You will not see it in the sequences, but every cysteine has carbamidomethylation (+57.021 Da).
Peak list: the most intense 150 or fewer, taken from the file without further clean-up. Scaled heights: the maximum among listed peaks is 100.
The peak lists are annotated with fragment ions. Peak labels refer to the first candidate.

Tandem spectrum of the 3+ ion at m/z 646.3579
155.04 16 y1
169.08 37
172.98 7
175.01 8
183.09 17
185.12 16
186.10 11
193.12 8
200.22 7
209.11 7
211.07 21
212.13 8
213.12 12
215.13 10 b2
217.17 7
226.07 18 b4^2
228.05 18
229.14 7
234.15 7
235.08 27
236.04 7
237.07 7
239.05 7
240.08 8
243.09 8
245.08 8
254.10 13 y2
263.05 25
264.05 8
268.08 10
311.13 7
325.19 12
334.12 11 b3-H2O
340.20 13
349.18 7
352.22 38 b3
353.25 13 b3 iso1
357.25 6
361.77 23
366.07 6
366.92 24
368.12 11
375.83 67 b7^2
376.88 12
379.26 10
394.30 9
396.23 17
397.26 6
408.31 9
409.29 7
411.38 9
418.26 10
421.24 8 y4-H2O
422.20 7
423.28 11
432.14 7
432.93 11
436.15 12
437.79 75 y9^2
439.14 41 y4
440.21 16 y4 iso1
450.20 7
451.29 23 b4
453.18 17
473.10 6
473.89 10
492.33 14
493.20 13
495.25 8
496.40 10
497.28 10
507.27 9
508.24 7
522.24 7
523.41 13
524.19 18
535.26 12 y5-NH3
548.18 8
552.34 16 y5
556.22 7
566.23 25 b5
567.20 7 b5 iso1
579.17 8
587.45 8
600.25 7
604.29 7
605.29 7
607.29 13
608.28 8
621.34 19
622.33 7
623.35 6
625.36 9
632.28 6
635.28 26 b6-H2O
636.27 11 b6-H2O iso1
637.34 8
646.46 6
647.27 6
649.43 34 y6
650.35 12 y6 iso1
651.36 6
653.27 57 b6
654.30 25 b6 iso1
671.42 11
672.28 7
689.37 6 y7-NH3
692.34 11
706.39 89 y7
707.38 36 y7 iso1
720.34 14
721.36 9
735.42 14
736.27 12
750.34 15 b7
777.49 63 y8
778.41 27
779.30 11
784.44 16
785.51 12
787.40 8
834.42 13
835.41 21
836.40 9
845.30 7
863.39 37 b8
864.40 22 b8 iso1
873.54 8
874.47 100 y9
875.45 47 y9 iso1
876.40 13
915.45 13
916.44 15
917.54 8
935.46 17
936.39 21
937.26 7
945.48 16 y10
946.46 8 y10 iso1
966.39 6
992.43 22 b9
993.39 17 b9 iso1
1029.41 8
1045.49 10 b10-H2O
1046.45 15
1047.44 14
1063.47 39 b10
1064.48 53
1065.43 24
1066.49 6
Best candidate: LTHVDSPLEAPAGPLGQVK(+8.01)
How sure: 99%
Not ruled out: none
Formula: C80[13C]6H141N21[15N]2O27 | Theoretical neutral mass: 1936.0509 Da | Precursor mass error: +0.5 ppm | Bonds covered: 16 of 18 | From protein: Extended synaptotagmin-1 (ESYT1, Q9BSJ8) | Observed mass: 1936.052 Da

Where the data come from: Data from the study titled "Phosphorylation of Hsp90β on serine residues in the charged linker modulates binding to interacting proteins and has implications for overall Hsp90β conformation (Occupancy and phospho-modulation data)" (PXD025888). Species sampled: Homo sapiens. The instrument used was Orbitrap Fusion. Expect fragment mass errors of up to 0.5 m/z.